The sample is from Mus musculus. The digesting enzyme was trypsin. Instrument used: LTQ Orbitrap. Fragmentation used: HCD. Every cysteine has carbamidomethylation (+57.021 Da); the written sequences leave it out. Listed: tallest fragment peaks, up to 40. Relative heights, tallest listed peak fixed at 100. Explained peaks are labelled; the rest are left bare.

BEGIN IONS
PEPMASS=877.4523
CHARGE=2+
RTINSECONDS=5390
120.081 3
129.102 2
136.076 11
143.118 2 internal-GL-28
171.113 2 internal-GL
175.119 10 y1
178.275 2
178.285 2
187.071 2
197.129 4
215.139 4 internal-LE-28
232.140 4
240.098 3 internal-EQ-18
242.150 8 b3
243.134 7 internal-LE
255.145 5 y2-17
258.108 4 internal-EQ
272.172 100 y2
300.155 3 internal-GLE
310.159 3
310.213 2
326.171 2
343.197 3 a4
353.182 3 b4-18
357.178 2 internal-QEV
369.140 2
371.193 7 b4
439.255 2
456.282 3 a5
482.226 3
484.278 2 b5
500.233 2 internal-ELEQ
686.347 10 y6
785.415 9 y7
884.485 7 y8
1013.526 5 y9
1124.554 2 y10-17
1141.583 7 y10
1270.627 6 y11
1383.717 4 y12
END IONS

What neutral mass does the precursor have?
The neutral mass is 1752.890 Da, from (m/z − 1.00728) × 2.

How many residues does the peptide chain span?
Residue count: 16.

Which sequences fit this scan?
AGLELEQEVVGLEDPR
Estimated probability: 0.99
Other candidates: none

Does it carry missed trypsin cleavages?
None were missed.

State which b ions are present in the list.
b3, b4 and b5.